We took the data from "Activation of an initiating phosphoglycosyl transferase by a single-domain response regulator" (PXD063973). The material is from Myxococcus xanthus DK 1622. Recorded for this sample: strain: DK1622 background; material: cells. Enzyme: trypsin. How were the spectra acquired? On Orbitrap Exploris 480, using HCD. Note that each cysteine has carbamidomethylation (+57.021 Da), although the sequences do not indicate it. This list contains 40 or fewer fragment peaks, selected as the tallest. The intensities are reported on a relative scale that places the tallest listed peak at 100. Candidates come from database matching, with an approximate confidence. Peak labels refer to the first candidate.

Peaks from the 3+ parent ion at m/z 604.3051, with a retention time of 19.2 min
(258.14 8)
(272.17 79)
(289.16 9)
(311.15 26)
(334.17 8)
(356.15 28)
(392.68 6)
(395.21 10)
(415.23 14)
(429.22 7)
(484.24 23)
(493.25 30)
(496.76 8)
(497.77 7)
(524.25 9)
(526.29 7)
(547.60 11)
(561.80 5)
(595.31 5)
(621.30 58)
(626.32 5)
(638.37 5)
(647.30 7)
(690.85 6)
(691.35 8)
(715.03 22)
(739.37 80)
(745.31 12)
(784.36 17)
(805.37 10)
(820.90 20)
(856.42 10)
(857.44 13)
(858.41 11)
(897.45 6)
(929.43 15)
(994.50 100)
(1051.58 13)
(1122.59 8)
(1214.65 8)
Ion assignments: 994.50: y8+; 739.37: y12++; 621.30: y5+; 493.25: y12+++; 356.15: internal PEE; 311.15: y5++; 484.24: internal PEEK; 820.90: y13++; 784.36: y6+; 547.60: y13+++; 856.42: y14++; 395.21: y3+; 524.25: y4+; 334.17: b3+; 258.14: internal EK; 1122.59: y9+; 691.35: y11++ isotope; 392.68: y6++; 897.45: y7+; 690.85: y11++; 561.80: y9++; 626.32: y10++
Rank 1: VAYPEEKPIYPEGYR (prob. 99%)
Molecular formula: C85H123N19O25; Calculated mass: 1809.8938 Da; Matched intensity: 65%; Source protein: NADH-quinone oxidoreductase subunit I (nuoI, Q1D8T0); Species: Myxococcus xanthus; Observed mass: 1809.893 Da; Residues whose order the peaks leave open: G13-R15